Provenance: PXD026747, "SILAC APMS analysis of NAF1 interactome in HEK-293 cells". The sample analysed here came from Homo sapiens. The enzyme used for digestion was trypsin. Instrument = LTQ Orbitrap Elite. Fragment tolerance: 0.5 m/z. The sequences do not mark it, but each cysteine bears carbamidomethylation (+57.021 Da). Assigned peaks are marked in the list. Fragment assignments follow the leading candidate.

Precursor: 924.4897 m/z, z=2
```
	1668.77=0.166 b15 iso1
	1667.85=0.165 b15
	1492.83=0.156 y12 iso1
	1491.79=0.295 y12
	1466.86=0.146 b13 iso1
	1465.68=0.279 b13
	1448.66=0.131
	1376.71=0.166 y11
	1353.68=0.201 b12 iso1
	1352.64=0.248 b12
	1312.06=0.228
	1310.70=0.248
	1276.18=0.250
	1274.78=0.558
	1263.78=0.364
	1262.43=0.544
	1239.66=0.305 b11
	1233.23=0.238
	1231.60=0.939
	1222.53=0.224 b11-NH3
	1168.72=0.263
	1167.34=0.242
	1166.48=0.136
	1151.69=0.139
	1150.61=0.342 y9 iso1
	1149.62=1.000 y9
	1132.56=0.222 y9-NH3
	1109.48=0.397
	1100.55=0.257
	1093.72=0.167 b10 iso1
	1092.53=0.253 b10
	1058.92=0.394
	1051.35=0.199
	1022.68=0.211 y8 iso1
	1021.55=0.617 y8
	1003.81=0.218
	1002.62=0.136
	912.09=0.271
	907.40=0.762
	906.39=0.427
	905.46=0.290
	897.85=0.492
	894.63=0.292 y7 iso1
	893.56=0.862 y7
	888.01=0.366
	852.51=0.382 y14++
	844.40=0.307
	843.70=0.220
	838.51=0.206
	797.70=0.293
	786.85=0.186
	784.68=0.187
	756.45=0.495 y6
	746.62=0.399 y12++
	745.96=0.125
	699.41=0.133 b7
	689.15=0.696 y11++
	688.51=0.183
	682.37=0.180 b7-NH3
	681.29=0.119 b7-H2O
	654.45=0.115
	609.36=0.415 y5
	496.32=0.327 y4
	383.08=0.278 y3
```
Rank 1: GSLVDNIQQHFLLSDR[+6.0201]
Estimated probability: 0.99
PTMs: a heavy SILAC label on R16
Formula: C74[13C]6H128N24O26
Calculated mass: 1846.9633 Da
Bonds covered: 11 of 15
Source protein: Acidic fibroblast growth factor intracellular-binding protein (FIBP, O43427)
Position in protein: 153-168
Order not fixed by the main ion series: G1-S2, L3-V4, N6-I7, S14-D15